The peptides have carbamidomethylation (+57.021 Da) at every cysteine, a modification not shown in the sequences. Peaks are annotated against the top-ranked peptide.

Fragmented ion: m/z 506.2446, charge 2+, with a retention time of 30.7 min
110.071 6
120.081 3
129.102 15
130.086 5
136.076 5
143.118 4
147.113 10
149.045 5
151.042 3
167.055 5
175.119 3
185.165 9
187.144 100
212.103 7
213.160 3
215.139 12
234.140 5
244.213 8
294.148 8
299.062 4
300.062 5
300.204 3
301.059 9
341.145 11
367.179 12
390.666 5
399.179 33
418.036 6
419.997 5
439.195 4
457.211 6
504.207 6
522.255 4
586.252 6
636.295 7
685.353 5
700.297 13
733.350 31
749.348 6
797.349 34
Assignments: 147.113 [y1] | 294.148 [y2] | 457.211 [y3] | 586.252 [y4] | 700.297 [y5] | 797.349 [y6] | 399.179 [y6++] | 215.139 [b2] | 129.102 [y1-H2O] | 130.086 [y1-NH3] | 522.255 [y4-CH4SO] | 636.295 [y5-CH4SO] | 733.350 [y6-CH4SO] | 367.179 [y6-CH4SO++] | 390.666 [y6-NH3++] | 187.144 [a2] | 212.103 [internal PN] | 341.145 [internal PNE] | 504.207 [internal PNEY] | 136.076 [Imm-Y]
Plausible peptides:
#1 TIPNEYM(ox)K [99%]
Modified residues: oxidation on M7
Elemental formula: C44H70N10O15S
Theoretical neutral mass: 1010.4743 Da
Precursor error: +0.4 ppm
Intensity explained: 76%
From protein: Sulfotransferase (EHI_092490, C4LV11)
Protein positions: 55-62

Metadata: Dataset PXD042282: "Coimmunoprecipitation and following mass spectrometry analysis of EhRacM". This sample is of Entamoeba histolytica HM-1:IMSS origin. Sample details: strain: HM-1:IMSS; material: trophozoites; genotype: HA-EhRacM overexpression; treatment: DSP crosslinking; medium: BIS medium; extract: anti-HA co-immunoprecipitation eluate. Digestion of the proteins employed trypsin. Analysis was carried out on Orbitrap Fusion Lumos.